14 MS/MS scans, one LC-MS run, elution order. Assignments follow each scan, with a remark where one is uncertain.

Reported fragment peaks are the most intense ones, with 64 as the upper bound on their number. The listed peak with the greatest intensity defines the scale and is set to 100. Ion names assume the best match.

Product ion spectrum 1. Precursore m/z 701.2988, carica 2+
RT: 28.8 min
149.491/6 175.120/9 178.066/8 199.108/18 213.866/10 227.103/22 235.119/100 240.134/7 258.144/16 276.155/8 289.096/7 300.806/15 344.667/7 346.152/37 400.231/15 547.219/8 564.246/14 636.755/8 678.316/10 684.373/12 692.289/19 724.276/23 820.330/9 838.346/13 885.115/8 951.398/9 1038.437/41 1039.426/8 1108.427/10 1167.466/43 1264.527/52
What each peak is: 276.16 y2 +T[Formyl]K, 564.25 y4 +C[Carbamidomethyl]Q, 724.28 y5 +C[Carbamidomethyl], 951.40 y7 +NL, 1038.44 y8 +S, 1167.47 y9 +E, 1264.53 y10 +P, 235.12 b2 +HP, 678.32 b6, 838.35 b7 +C[Carbamidomethyl], 258.14 y2-H2O, 346.15 b3-H2O, 547.22 b5-H2O, 820.33 b7-H2O, 1108.43 b9-H2O, 692.29 precursor-H2O++, 199.11 int(PE-CO), 227.10 int(PE), 289.10 int(C[Carbamidomethyl]Q)
Peptide call: HPESNLC[Carbamidomethyl]C[Carbamidomethyl]QT[Formyl]K (90%)
Elemental formula: C55H88N18O21S2
Theoretical neutral mass: 1400.5813 Da
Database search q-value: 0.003

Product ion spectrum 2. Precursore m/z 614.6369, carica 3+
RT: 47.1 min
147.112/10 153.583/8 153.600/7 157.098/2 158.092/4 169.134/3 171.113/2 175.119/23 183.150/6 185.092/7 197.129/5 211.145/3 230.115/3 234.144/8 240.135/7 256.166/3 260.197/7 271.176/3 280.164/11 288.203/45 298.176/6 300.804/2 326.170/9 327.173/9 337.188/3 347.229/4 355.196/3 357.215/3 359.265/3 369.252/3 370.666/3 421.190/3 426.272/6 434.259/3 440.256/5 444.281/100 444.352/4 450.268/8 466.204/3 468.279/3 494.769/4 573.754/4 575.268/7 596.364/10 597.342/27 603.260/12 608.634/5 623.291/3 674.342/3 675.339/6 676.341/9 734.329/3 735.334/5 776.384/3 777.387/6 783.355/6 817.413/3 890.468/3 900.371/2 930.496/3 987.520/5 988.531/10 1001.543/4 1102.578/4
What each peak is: 147.11 y1 +K, 234.14 y2 +S, 347.23 y3 +L, 434.26 y4 +S, 930.50 y8, 1001.54 y9 +A, 1102.58 y10 +T, 466.20 b4, 603.26 b5 +H, 370.67 b6++ +H, 421.19 b7++ +T, 573.75 b10++ +AYA, 623.29 b11++ +V, 575.27 a5, 608.63 precursor-H2O+++
Peptide call: [Carbamidomethyl]-HAEAHHTAYAVYSLSK (25%); or H[Carbamidomethyl]AEAHHTAYAVYSLSK (10%)
Positional isomers that this scan does not fully resolve.

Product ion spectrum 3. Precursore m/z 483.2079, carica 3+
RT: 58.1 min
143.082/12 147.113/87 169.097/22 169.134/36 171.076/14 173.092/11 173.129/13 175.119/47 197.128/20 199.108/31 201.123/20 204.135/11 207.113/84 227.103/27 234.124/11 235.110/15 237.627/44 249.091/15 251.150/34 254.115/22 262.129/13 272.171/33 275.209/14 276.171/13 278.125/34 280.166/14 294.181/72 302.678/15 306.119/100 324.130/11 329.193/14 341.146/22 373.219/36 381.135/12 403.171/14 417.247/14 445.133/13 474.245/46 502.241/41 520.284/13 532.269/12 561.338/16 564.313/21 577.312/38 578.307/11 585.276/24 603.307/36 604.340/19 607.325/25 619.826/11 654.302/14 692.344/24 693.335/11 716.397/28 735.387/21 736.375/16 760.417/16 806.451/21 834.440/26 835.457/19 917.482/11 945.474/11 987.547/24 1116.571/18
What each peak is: 175.12 y1 +R, 272.17 y2 +P, 373.22 y3 +T, 520.28 y4 +F, 577.31 y5 +G, 692.34 y6 +D, 502.24 y9++ +PS[Formyl]V, 445.13 b3 +M[Oxidation]C[Carbamidomethyl]H, 381.14 b3-CH4SO
Peptide call: M[Oxidation]C[Carbamidomethyl]HPS[Formyl]VDGFTPR (80%)

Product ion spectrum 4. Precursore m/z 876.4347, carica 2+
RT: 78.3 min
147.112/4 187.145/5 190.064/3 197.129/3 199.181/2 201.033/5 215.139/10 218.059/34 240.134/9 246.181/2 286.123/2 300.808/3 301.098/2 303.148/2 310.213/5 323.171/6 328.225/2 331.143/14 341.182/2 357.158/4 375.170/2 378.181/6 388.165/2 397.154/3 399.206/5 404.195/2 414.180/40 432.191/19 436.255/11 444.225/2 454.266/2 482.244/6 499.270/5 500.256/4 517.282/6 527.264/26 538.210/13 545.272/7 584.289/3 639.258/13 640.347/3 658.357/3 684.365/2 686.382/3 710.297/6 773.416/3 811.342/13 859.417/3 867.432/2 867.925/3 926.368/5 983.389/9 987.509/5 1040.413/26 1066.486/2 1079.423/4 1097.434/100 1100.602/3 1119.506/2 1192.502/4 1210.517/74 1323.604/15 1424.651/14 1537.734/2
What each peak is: 147.11 y1 +K, 246.18 y2 +V, 686.38 y7, 773.42 y8 +S, 987.51 y10 +DV, 1100.60 y11 +I, 1066.49 b9, 867.43 precursor-H2O++, 867.93 precursor-NH3++
Peptide call: TYFSH[Oxidation]IDVSPGSAQVK (35%)

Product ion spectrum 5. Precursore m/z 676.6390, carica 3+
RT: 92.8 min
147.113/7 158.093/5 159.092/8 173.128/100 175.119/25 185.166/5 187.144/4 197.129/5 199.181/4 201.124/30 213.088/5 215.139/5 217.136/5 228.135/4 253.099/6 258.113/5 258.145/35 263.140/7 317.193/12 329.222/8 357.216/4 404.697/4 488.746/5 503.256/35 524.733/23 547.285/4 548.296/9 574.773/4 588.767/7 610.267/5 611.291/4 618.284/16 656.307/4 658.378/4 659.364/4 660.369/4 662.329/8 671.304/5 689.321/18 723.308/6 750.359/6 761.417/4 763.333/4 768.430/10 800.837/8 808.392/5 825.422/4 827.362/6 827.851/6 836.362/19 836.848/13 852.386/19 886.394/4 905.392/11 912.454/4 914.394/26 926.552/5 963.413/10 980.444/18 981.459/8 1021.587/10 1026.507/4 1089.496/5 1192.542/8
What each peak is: 175.12 y1 +R, 317.19 y3 +AA, 503.26 y5 +GE, 618.28 y6 +D, 689.32 y7 +A, 852.39 y8 +Y, 980.44 y9 +Q, 800.84 y15++, 914.39 y18++ +GVA, 201.12 b2 +SL, 258.15 b3 +G, 357.22 b4 +V, 158.09 y1-NH3, 671.30 y7-H2O, 963.41 y9-NH3, 905.39 y18-H2O++, 173.13 a2, 213.09 int(PD), 228.14 int(GVA)
Peptide call: SLGVAAEGIPDQYADGEAAR, carrying a calcium ion in place of two protons (+37.947 Da) at an undetermined site (90%)

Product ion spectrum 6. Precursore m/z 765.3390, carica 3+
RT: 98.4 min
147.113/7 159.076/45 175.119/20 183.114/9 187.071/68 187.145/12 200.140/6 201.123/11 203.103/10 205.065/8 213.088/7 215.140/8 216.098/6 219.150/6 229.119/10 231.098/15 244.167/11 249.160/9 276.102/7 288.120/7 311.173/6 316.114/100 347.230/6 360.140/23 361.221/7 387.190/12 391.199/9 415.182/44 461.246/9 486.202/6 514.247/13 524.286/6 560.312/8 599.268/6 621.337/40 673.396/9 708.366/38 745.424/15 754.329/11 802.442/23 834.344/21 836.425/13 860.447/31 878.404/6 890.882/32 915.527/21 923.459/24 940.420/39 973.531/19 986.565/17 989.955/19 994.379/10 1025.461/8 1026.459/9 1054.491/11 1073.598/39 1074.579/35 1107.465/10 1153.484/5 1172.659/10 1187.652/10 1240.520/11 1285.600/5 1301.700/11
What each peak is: 175.12 y1 +R, 361.22 y3 +SV, 524.29 y4 +Y, 621.34 y5 +P, 311.17 y5++, 708.37 y6 +S, 836.43 y7 +Q, 923.46 y8 +S, 1054.49 y9 +M, 754.33 y14++, 834.34 y15++ +C[Carbamidomethyl], 890.88 y16++ +L, 940.42 y17++ +V, 989.96 y18++ +V, 187.07 b2 +DA, 316.11 b3 +E, 415.18 b4 +V, 514.25 b5 +V, 1153.48 b11, 1240.52 b12 +S, 159.08 a2, 288.12 a3, 387.19 a4, 201.12 int(EV-CO), 216.10 int(SQ), 229.12 int(EV)
Peptide call: DAEVVLC[Carbamidomethyl]GGTESMSQSPYSVR with a sodium ion in place of a proton (+21.982 Da) (unlocalised) (90%)

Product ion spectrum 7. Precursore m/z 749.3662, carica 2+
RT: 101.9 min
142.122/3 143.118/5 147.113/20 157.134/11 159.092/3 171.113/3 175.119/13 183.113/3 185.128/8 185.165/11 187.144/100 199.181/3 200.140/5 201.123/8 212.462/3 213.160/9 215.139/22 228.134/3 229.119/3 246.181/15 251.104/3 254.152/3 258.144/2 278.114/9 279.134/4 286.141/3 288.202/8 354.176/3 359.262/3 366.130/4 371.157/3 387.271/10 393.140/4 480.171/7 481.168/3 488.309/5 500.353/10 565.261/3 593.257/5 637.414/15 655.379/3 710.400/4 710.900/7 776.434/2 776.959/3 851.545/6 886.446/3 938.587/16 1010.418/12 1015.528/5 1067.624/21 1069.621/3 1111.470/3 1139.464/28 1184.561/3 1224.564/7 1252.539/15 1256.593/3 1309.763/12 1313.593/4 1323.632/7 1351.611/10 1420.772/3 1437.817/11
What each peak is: 147.11 y1 +K, 246.18 y2 +V, 359.26 y3 +I, 488.31 y4 +E, 1184.56 y10, 1313.59 y11 +E, 185.13 b2 +AL, 1010.42 b9, 1139.46 b10 +E, 1252.54 b11 +I, 1351.61 b12 +V, 157.13 a2, 1111.47 a10
Peptide call: ALENNMSLDEIVK + a sodium ion in place of a proton (+21.982 Da) (site open) (90%)

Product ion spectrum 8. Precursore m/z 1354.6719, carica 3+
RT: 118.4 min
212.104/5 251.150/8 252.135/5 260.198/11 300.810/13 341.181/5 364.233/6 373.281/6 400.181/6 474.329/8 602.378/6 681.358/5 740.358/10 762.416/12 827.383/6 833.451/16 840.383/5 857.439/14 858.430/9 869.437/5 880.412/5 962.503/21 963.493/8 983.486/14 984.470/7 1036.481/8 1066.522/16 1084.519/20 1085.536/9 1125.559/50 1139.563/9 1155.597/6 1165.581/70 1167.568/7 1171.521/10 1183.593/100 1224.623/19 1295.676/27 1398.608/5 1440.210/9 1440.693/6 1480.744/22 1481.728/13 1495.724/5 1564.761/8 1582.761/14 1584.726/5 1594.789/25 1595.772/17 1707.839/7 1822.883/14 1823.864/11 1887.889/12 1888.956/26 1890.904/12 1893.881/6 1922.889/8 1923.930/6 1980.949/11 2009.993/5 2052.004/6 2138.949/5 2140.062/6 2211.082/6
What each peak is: 260.20 y2 +LK, 373.28 y3 +I, 474.33 y4 +T, 602.38 y5 +Q, 762.42 y6 +C[Carbamidomethyl], 833.45 y7 +A, 962.50 y8 +E, 1125.56 y9 +Y, 1224.62 y10 +V, 1295.68 y11 +A, 1480.74 y13 +GQ, 1594.79 y14 +N, 1707.84 y15 +L, 1822.88 y16 +D, 1980.95 y18 +SA, 2052.00 y19 +A, 251.15 b2 +IH, 364.23 b3 +I, 681.36 b6 +SET, 341.18 b6++, 869.44 b8 +ST, 983.49 b9 +N, 1084.52 b10 +T, 1183.59 b11 +V, 1495.72 b14 +PNT, 1582.76 b15 +S, 2009.99 b20, 1066.52 b10-H2O, 1165.58 b11-H2O, 1564.76 b15-H2O, 1155.60 a11, 212.10 int(PN), 400.18 int(PNTS)
Peptide call: IHISETSTNTVPNTSPTAASASADLNGQAVYEAC[Carbamidomethyl]QTILK via the M+1 peak (95%)
Elemental formula: C171H278N48O64S
Theoretical neutral mass: 4059.9695 Da
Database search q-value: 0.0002

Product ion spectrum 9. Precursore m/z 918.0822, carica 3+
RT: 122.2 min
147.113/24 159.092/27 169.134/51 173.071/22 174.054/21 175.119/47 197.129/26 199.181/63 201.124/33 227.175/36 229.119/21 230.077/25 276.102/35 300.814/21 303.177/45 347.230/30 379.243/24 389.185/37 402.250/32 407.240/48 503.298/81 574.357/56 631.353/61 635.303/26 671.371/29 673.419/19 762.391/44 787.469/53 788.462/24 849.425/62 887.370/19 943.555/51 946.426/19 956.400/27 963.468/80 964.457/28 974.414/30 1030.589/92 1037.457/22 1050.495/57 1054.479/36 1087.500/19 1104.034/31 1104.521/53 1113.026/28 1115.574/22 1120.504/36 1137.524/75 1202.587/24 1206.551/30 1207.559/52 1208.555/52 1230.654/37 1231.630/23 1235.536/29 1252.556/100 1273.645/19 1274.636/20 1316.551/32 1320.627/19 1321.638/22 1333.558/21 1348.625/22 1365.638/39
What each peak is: 175.12 y1 +R, 303.18 y2 +Q, 402.25 y3 +V, 503.30 y4 +T, 631.35 y5 +Q, 762.39 y6 +M, 849.43 y7 +S, 963.47 y8 +N, 1050.50 y9 +S, 1137.52 y10 +S, 1252.56 y11 +D, 1365.64 y12 +L, 227.18 b2 +LL, 887.37 b8, 974.41 b9 +S, 1087.50 b10 +L, 1316.55 b12 +ND, 946.43 y8-NH3, 1120.50 y10-NH3, 1235.54 y11-NH3, 1348.63 y12-NH3, 956.40 b9-H2O, 199.18 a2, 201.12 int(SL), 229.12 int(LD), 230.08 int(ND)
Peptide call: LLED[Dehydrated]GDDFSLNDALDSSNSMQTVQR (25%); or LLEDGD[Dehydrated]DFSLNDALDSSNSMQTVQR (25%); or LLEDGDD[Dehydrated]FSLNDALDSSNSMQTVQR (25%); or LLE[Dehydrated]DGDDFSLNDALDSSNSMQTVQR (10%)
Positional isomers that this scan does not fully resolve.

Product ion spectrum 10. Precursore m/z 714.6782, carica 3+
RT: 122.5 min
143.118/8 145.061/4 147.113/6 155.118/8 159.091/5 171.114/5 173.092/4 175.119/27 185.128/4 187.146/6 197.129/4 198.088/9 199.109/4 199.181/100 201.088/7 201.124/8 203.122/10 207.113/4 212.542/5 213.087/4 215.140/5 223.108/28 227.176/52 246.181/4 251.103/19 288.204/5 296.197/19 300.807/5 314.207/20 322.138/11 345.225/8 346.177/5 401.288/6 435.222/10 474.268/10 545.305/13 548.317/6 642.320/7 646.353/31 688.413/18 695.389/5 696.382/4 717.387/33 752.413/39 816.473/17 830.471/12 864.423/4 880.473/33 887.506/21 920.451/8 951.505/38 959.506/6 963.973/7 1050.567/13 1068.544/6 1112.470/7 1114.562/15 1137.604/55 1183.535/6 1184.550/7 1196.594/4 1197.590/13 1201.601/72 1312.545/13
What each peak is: 175.12 y1 +R, 345.23 y3 +AV, 474.27 y4 +E, 545.31 y5 +A, 646.35 y6 +T, 717.39 y7 +A, 830.47 y8 +L, 959.51 y9 +E, 920.45 y17++, 963.97 y18++ +S, 145.06 b2 +GS, 1112.47 b11, 1312.55 b13 +AE, 198.09 b3-H2O
Peptide call: GSASSDLELTEAELATAEAVR with a sodium ion in place of a proton (+21.982 Da) (unlocalised) (90%)

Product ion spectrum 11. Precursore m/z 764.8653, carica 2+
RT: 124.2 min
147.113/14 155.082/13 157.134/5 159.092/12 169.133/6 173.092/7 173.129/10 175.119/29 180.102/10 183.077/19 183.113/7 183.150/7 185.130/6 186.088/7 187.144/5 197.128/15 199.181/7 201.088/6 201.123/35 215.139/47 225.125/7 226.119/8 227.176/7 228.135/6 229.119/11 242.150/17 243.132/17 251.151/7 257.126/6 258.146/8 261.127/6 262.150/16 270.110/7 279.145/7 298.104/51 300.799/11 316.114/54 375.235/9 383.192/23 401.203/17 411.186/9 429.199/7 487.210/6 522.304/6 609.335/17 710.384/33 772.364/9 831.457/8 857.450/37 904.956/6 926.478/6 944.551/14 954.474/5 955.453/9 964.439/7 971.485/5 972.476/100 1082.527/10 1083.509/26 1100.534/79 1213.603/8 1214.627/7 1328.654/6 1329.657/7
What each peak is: 175.12 y1 +R, 262.15 y2 +S, 375.24 y3 +I, 522.30 y4 +F, 609.34 y5 +S, 710.38 y6 +T, 857.45 y7 +F, 972.48 y8 +N[Deamidated], 1100.53 y9 +Q, 1328.65 y11 +DI, 201.09 b2 +EA, 316.11 b3 +D, 429.20 b4 +I, 954.47 y8-H2O, 955.45 y8-NH3, 1082.53 y9-H2O, 1083.51 y9-NH3, 183.08 b2-H2O, 298.10 b3-H2O, 411.19 b4-H2O, 173.09 a2, 401.20 a4, 173.13 int(IS-CO), 183.11 int(IS-H2O), 201.12 int(IS), 229.12 int(DI), 242.15 int(IQ), 1329.66 y11 isotope
Peptide call: EADIQN[Deamidated]FTSFISR (99%)
Elemental formula: C67H101N17O24
Theoretical neutral mass: 1527.7205 Da
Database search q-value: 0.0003

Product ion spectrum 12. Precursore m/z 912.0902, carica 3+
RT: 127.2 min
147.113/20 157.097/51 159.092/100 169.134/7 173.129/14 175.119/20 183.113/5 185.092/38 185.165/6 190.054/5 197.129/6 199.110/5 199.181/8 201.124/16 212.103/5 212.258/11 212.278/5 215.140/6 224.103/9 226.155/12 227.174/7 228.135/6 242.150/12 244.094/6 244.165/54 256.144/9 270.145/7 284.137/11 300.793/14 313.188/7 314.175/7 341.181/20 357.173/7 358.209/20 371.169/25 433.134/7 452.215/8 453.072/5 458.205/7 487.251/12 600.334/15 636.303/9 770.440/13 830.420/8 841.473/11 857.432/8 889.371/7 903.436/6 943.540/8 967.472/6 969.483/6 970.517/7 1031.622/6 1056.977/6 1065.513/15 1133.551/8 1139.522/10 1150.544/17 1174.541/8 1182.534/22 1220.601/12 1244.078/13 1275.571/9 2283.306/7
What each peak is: 147.11 y1 +K, 244.17 y2 +P, 358.21 y3 +N, 487.25 y4 +E, 600.33 y5 +L, 770.44 y7 +GI, 841.47 y8 +A, 970.52 y9 +E, 1220.60 y11 +SY, 1065.51 y18++, 1182.53 y20++ +SM[Oxidation], 1275.57 y21++ +W, 185.09 b2 +SP, 371.17 b3 +W, 458.21 b4 +S, 226.16 y2-H2O, 341.18 y3-NH3, 1150.54 y20-CH4SO++, 157.10 a2, 173.13 int(IS-CO), 183.11 int(IS-H2O), 199.18 int(IL-CO), 201.12 int(IS), 212.10 int(NP), 227.17 int(IL), 228.14 int(NL), 242.15 int(AGI), 244.09 int(EN), 256.14 int(PW-CO), 284.14 int(PW), 159.09 Imm-W
Peptide call: SPWSM[Oxidation]DENLMH[Carbamidomethyl]ISYEAGILENPK (60%); or SPWSM[Oxidation]DE[Carbamidomethyl]NLMHISYEAGILENPK (5%)
Positional isomers that this scan does not fully resolve.

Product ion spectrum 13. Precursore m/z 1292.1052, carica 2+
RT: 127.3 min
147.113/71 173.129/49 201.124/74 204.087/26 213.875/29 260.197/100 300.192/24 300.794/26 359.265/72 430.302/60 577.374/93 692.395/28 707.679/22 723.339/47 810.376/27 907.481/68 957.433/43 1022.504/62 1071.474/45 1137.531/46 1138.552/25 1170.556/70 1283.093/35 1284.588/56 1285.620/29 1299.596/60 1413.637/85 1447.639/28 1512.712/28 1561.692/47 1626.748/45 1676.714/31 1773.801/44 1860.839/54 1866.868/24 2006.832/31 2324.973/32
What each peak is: 147.11 y1 +K, 260.20 y2 +L, 359.27 y3 +V, 430.30 y4 +A, 577.37 y5 +F, 692.40 y6 +D, 907.48 y8 +SQ, 1022.50 y9 +D, 1137.53 y10 +D, 1284.59 y11 +F, 1413.64 y12 +E, 1512.71 y13 +V, 1626.75 y14 +N, 1773.80 y15 +F, 1860.84 y16 +S, 201.12 b2 +SI, 300.19 b3 +V, 723.34 b7, 810.38 b8 +S, 957.43 b9 +F, 1071.47 b10 +N, 1170.56 b11 +V, 1299.60 b12 +E, 1561.69 b14 +FD, 1676.71 b15 +D, 2006.83 b18 +SQD, 173.13 a2, 1283.09 precursor-H2O++
Peptide call: SIVNN[Deamidated]GHSFNVEFDDSQDFAVLK (85%); or SIVN[Deamidated]NGHSFNVEFDDSQDFAVLK (10%)
Positional isomers that this scan does not fully resolve.
Elemental formula: C114H167N29O40
Theoretical neutral mass: 2582.1925 Da

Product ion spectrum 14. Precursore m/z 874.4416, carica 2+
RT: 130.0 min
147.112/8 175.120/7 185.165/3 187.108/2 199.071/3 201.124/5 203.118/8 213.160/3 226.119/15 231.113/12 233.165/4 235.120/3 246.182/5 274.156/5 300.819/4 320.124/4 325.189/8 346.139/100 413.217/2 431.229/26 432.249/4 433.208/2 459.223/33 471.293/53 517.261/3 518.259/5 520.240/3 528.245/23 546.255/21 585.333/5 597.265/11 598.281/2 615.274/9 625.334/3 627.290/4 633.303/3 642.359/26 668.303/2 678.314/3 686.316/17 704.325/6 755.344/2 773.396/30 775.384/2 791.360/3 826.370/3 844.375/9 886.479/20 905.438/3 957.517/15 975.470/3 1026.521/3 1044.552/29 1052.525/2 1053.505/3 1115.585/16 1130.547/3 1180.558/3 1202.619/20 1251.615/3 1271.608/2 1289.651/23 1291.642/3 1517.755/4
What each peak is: 147.11 y1 +K, 246.18 y2 +V, 471.29 y4 +PQ, 585.33 y5 +N, 642.36 y6 +G, 773.40 y7 +M, 886.48 y8 +I, 957.52 y9 +A, 1044.55 y10 +S, 1115.59 y11 +A, 1202.62 y12 +S, 1289.65 y13 +S, 1517.76 y15 +DL, 231.11 b2 +[Delta:H(2)C(2)]-FG, 346.14 b3 +D, 459.22 b4 +L, 546.26 b5 +S, 704.33 b7 +SA, 791.36 b8 +S, 975.47 b10 +AI, 625.33 y6-NH3, 528.25 b5-H2O, 615.27 b6-H2O, 686.32 b7-H2O, 844.38 b9-H2O, 203.12 a2, 431.23 a4, 518.26 a5, 201.12 int(LS), 226.12 int(PQ), 325.19 int(PQV)
Peptide call: [Delta:H(2)C(2)]-FGDLSSASAIMGNPQVK (85%)
Theoretical neutral mass: 1746.8611 Da
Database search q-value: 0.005

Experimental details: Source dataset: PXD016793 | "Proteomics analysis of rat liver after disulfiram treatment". The sample was prepared from Rattus norvegicus. Digest: trypsin. Which instrument and fragmentation? Q Exactive and HCD.